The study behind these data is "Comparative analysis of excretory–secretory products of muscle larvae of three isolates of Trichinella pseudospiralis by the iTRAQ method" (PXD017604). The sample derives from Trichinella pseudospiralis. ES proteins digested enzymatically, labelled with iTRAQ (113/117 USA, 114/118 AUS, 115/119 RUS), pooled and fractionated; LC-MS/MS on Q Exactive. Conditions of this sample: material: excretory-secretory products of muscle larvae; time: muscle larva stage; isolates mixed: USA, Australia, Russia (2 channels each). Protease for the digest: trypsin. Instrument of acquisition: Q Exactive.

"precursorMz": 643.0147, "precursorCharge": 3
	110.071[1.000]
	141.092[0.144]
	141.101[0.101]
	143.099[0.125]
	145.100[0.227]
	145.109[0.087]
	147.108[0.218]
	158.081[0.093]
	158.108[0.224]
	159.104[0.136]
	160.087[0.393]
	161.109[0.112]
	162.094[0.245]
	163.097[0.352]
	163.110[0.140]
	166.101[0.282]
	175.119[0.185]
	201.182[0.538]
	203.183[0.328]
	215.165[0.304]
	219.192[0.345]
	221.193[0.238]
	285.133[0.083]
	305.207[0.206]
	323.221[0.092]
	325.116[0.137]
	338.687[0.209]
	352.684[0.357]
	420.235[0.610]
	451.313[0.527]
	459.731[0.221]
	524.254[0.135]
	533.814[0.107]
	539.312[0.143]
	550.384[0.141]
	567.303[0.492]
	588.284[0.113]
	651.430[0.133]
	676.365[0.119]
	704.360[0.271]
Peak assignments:
* 451.313 = y1 +K[iTRAQ8plex]
* 550.384 = y2 +V
* 651.430 = y3 +T
* 420.235 = b1 +[iTRAQ8plex]-D
* 567.303 = b2 +F
* 704.360 = b3 +H
* 352.684 = b3^2
* 459.731 = b5^2 +VD
* 524.254 = b6^2 +E
* 588.284 = b7^2 +Q
* 539.312 = a2
* 676.365 = a3
* 285.133 = internal FH
* 110.071 = immonium H
* 305.207 = tag ion
Top hit: [iTRAQ8plex]-DFHVDEQTTVK[iTRAQ8plex]
Chance of being right: 0.99
Precursor error: -4.4 ppm | Intensity explained: 46% | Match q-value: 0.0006 | Protein match: Alpha-1-antiproteinase (SERPINA1, P34955) | Protein positions: 229-239 | Measured neutral mass: 1926.022 Da | Order not shown by the fragments: V4-D5